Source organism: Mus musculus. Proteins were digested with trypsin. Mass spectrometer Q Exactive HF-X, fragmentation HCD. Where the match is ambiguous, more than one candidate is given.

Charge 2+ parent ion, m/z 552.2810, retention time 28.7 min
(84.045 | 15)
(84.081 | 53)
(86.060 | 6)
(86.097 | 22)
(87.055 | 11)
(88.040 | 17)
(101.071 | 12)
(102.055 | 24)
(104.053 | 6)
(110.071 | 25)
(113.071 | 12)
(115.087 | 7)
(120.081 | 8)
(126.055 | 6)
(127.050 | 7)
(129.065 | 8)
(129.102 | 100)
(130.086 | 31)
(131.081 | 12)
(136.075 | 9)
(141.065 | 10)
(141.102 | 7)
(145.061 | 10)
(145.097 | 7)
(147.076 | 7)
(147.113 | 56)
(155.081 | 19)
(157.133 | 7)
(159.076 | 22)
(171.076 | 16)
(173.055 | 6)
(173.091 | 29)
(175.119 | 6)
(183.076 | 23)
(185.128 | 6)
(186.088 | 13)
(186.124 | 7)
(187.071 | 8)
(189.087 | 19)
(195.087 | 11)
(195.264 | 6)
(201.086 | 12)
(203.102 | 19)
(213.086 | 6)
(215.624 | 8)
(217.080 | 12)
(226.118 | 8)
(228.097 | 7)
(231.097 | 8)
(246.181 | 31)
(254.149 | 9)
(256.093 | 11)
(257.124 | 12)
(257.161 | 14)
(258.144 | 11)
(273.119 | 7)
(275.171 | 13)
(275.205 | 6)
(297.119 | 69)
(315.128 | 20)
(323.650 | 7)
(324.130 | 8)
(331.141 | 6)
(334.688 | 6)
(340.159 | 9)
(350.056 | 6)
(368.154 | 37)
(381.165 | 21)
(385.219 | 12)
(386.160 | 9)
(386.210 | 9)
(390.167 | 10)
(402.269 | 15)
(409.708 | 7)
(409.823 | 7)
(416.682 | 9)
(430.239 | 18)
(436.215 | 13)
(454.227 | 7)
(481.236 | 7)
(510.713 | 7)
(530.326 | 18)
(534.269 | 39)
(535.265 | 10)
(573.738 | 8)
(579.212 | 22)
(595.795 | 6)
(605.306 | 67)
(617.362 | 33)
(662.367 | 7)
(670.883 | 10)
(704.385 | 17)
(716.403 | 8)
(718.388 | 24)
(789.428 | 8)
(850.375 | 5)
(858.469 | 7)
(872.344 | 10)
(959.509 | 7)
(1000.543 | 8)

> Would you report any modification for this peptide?
Nope.

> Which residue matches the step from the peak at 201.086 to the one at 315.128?
The gap equals 114.042 and corresponds to asparagine (N), which has a residue mass of 114.043.

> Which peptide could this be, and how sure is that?
EANALAMQQK
Probability correct: 99%

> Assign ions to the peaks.
147.11 (y1 +K), 275.17 (y2 +Q), 534.27 (y4 +MQ), 605.31 (y5 +A), 718.39 (y6 +L), 789.43 (y7 +A), 201.09 (b2 +EA), 315.13 (b3 +N), 129.10 (y1-H2O), 130.09 (y1-NH3), 257.16 (y2-H2O), 258.14 (y2-NH3), 385.22 (y3-H2O), 183.08 (b2-H2O), 297.12 (b3-H2O), 368.15 (b4-H2O), 481.24 (b5-H2O), 102.06 (a1), 173.09 (a2), 257.12 (int ANA), 331.14 (int AMQ), 84.05 (imm E-H2O), 84.08 (imm K-NH3), 86.10 (imm L/I), 87.06 (imm N), 101.07 (imm Q), 104.05 (imm M)